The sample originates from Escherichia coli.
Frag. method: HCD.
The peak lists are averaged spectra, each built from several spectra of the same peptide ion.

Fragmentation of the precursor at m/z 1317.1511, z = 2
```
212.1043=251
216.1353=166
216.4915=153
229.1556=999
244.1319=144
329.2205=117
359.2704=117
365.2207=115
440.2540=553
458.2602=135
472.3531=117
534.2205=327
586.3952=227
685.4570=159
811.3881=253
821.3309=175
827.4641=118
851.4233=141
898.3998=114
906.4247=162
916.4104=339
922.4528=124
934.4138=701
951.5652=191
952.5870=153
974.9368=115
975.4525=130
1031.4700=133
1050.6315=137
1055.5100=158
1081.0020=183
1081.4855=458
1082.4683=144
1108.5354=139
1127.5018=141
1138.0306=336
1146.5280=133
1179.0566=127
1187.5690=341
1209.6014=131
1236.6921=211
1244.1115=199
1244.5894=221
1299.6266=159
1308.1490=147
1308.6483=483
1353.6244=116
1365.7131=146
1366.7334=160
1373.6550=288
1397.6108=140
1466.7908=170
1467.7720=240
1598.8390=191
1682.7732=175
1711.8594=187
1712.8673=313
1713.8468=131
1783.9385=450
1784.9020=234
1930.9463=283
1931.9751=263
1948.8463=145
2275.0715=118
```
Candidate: SKLEN[Deamidated]MFANMTEGEVHEVNIVLK (medium, 65%) / SKLENMFAN[Deamidated]MTEGEVHEVNIVLK (very low, 35%)
Labelled peaks under the best match:
```
212.1043=251 <?>
216.1353=166 <b(2)>
216.4915=153 <?>
229.1556=999 <?>
244.1319=144 <?>
329.2205=117 <b(3)>
359.2704=117 <y(3)>
365.2207=115 <?>
440.2540=553 <b(4)-H2O>
458.2602=135 <b(4)>
472.3531=117 <y(4)>
534.2205=327 <?>
586.3952=227 <y(5)>
685.4570=159 <y(6)>
811.3881=253 <?>
821.3309=175 <?>
827.4641=118 <?>
851.4233=141 <b(7)>
898.3998=114 <?>
906.4247=162 <?>
916.4104=339 <?>
922.4528=124 <b(8)>
934.4138=701 <?>
951.5652=191 <y(8)>
952.5870=153 <?>
974.9368=115 <b(17)++>
975.4525=130 <b(17)++ isotope>
1031.4700=133 <?>
1050.6315=137 <y(9)>
1055.5100=158 <?>
1081.0020=183 <?>
1081.4855=458 <b(19)++>
1082.4683=144 <?>
1108.5354=139 <?>
1127.5018=141 <?>
1138.0306=336 <b(20)++>
1146.5280=133 <?>
1179.0566=127 <b(21)-NH3++>
1187.5690=341 <b(21)++>
1209.6014=131 <y(21)++>
1236.6921=211 <y(11)>
1244.1115=199 <b(22)++>
1244.5894=221 <?>
1299.6266=159 <?>
1308.1490=147 <precursor-H2O++>
1308.6483=483 <precursor-NH3++>
1353.6244=116 <?>
1365.7131=146 <y(12)>
1366.7334=160 <y(12) isotope>
1373.6550=288 <?>
1397.6108=140 <b(12)>
1466.7908=170 <y(13)>
1467.7720=240 <y(13) isotope>
1598.8390=191 <?>
1682.7732=175 <b(15)>
1711.8594=187 <y(15)>
1712.8673=313 <y(15) isotope>
1713.8468=131 <y(15) 2nd isotope>
1783.9385=450 <?>
1784.9020=234 <?>
1930.9463=283 <?>
1931.9751=263 <?>
1948.8463=145 <b(17)>
2275.0715=118 <b(20)>
```